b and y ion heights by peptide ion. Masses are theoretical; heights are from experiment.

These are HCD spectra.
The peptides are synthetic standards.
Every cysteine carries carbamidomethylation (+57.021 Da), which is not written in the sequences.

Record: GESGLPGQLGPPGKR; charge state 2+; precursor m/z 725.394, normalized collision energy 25
331.125 6 b4
444.209 25 b5
503.793 100 y10++
554.341 12 y5
611.362 25 y6
632.362 25 y13++
724.446 12 y7
1006.579 100 y10

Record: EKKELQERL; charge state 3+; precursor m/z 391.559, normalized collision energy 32
132.102 10 y1
258.145 15 b2
288.203 24 y2
314.687 4 b5++
329.698 2 y5++
417.246 65 y3
458.267 13 y7++
515.282 5 b4
545.304 100 y4
658.388 38 y5
787.431 50 y6

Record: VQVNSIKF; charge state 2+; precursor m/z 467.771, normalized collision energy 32
166.086 17 y1
228.134 100 b2
294.181 92 y2
407.265 14 y3
494.297 22 y4
608.340 35 y5
707.409 86 y6
835.467 24 y7

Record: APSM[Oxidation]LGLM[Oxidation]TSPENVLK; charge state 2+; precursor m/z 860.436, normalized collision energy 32
147.113 46 y1
169.097 28 b2
256.129 23 b3
260.197 57 y2
359.265 12 y3
403.165 59 b4
473.308 27 y4
516.249 34 b5
573.270 13 b6
659.358 9 y12++
686.354 23 b7
699.404 88 y6
732.875 7 y13++
776.391 6 y14++
786.436 50 y7
824.918 29 y15++
833.390 9 b8
887.483 50 y8
1021.469 22 b10
1034.519 50 y9
1147.603 26 y10
1204.624 100 y11
1247.565 6 b12
1317.708 33 y12
1361.608 12 b13
1551.776 16 y14

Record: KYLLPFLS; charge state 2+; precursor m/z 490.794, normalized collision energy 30
106.050 23 y1
219.134 18 y2
292.166 1 b2
308.197 9 b5++
405.250 7 b3
463.255 10 y4
518.334 42 b4
576.339 3 y5
615.386 16 b5
762.455 100 b6
875.539 12 b7

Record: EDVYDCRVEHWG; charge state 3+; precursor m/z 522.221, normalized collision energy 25
245.077 4 b2
262.119 5 y2
344.145 1 b3
392.198 1 y6++
399.178 3 y3
472.214 22 y7++
529.727 54 y8++
611.259 100 y9++
652.272 1 b10++
660.793 21 y10++
718.307 6 y11++

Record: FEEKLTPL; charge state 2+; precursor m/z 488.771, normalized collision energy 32
132.102 13 y1
229.155 100 y2
277.118 19 b2
330.202 7 y3
406.161 5 b3
647.340 7 b5
700.424 11 y6
748.388 19 b6
829.467 3 y7